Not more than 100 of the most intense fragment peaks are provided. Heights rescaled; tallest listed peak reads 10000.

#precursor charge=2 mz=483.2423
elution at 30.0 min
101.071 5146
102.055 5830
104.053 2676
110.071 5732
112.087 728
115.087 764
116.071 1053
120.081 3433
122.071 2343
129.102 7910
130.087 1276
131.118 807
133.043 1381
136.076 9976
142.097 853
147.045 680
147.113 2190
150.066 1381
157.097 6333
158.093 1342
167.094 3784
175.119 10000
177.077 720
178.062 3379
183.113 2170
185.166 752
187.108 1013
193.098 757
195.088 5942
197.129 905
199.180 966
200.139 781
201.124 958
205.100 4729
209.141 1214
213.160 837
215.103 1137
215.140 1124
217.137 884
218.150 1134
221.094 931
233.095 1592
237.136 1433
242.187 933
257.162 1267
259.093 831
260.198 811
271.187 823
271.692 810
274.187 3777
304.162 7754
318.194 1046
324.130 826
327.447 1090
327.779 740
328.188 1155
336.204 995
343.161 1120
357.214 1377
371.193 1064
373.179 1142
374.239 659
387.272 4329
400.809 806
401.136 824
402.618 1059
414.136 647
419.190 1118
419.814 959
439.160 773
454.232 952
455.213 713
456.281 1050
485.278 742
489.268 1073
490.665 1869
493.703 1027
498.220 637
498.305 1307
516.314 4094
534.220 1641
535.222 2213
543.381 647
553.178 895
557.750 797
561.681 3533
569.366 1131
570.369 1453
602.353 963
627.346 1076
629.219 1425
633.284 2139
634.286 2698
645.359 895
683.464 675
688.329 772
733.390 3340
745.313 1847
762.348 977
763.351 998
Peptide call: TMMIDNLK
Estimated probability: 0.90
Not ruled out: none
Modifications: none; Molecular formula: C40H72N10O13S2; Calculated monoisotopic mass: 964.4722 Da; Intensity explained: 15%; Organism: Homo sapiens; Stretches of unproven order: T1-M2
Fragment assignments: 147.113 y1 +K, 260.198 y2 +L, 374.239 y3 +N, 489.268 y4 +D, 602.353 y5 +I, 733.390 y6 +M, 233.095 b2 +TM, 129.102 y1-H2O, 130.087 y1-NH3, 242.187 y2-H2O, 357.214 y3-NH3, 205.100 a2, 104.053 Imm-M

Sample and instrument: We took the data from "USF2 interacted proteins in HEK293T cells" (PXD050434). Taxonomy: Homo sapiens. GFP-USF2 overexpressed in HEK293T; GFP-Trap magnetic bead pull-down; eluates purified and analysed by LC-MS/MS on an Orbitrap Exploris 240. Experimental condition: strain: HEK293T; material: cells; genotype: overexpression of GFP-USF2; treatment: GFP-Trap pull-down (bait GFP-USF2); extract: GFP-Trap eluate. Digest: trypsin. Mass spectrometer: Orbitrap Exploris 240. Fragmentation method: HCD.